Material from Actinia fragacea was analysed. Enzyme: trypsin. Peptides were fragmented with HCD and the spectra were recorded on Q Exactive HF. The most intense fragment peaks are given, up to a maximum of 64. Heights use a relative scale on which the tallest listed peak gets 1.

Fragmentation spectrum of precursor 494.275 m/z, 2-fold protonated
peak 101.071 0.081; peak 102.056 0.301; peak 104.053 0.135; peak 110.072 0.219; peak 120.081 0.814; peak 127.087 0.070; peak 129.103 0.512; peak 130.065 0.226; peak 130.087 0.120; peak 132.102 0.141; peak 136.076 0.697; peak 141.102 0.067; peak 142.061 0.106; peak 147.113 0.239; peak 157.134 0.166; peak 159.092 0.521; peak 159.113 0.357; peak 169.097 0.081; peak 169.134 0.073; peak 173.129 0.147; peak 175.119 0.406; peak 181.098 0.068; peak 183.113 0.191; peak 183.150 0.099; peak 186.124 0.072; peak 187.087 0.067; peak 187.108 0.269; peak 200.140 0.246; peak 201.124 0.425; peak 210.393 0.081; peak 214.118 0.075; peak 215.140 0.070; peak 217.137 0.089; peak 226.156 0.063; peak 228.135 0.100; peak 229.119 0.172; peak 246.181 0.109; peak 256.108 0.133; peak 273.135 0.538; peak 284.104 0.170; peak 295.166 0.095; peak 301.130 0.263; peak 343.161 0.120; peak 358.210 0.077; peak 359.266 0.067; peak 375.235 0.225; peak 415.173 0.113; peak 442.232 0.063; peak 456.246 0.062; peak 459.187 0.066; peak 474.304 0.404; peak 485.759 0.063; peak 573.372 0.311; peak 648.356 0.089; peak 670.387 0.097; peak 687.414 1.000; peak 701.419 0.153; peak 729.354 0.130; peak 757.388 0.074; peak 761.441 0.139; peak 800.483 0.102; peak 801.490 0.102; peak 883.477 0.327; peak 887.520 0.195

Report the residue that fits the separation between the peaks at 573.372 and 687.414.
Gap of 114.042 observed, consistent with residue mass 114.043 for asparagine (N).

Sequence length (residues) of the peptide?
Peptide length = 8 residues.

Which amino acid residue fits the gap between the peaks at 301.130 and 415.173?
The gap amounts to 114.043; the matching residue is asparagine (N) at residue mass 114.043.

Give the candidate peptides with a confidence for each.
NWNVVSLR
Confidence: confident
Other contenders: -

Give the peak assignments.
y1+ = 175.119, y3+ = 375.235, y4+ = 474.304, y5+ = 573.372, y6+ = 687.414, b2+ = 301.130, b3+ = 415.173, y3-NH3+ = 358.210, y6-NH3+ = 670.387, b2-NH3+ = 284.104, a2+ = 273.135, precursor-NH3++ = 485.759, imm. W = 159.092

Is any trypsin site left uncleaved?
The peptide contains none.

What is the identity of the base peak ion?
mz=687.414; ion=y6+; description=the last 6 residues (NVVSLR), charge 1+

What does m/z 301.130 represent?
Peak m/z 301.130 -> b2+: the first 2 residues (NW), charge 1+.

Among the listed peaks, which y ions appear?
y1, y3, y4, y5 and y6.